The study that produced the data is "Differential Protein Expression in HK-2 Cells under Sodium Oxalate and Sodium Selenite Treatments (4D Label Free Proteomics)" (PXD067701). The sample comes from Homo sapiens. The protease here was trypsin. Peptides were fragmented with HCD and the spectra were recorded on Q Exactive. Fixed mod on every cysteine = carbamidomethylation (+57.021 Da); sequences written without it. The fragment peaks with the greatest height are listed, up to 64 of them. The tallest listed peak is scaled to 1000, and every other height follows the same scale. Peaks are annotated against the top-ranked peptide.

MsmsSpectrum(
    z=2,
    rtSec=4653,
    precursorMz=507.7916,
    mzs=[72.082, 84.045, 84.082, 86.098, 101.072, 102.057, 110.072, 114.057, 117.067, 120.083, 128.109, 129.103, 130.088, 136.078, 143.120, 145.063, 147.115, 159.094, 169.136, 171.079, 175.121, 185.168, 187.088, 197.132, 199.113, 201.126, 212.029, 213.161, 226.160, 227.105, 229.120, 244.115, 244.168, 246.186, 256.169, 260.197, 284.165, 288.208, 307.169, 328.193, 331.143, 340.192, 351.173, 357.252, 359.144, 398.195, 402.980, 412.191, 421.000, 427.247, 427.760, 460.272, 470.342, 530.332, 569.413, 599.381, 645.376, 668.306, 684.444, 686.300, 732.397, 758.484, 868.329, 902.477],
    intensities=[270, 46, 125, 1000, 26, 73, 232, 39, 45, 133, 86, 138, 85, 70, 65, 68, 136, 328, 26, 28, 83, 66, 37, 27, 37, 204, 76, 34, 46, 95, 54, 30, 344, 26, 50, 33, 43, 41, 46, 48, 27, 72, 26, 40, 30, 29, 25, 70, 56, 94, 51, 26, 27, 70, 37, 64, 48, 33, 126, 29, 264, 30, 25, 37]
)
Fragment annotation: 72.08 [immonium V], 84.08 [immonium K-NH3], 86.10 [immonium L/I], 117.07 [a(2)], 129.10 [y(1)-H2O], 130.09 [y(1)-NH3], 145.06 [b(2)], 147.12 [y(1)], 159.09 [immonium W], 185.17 [internal VL-CO], 213.16 [internal VL], 226.16 [y(2)-H2O], 244.17 [y(2)], 328.19 [internal DVL], 331.14 [b(3)], 357.25 [y(3)], 427.25 [y(7)-NH3(2+)], 470.34 [y(4)], 569.41 [y(5)], 684.44 [y(6)]
Peptide matches:
1. SGWDVLLPK (0.99)
Calculated mass: 1013.5546 Da
Precursor error: +13.8 ppm
Intensity explained: 53%
Cleavages seen: 7 of 8
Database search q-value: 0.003
Source protein: Ribonucleases P/MRP protein subunit POP1 (POP1, Q99575)
Residues: 616-624
Protein's organism: Homo sapiens
Neutral mass: 1013.569 Da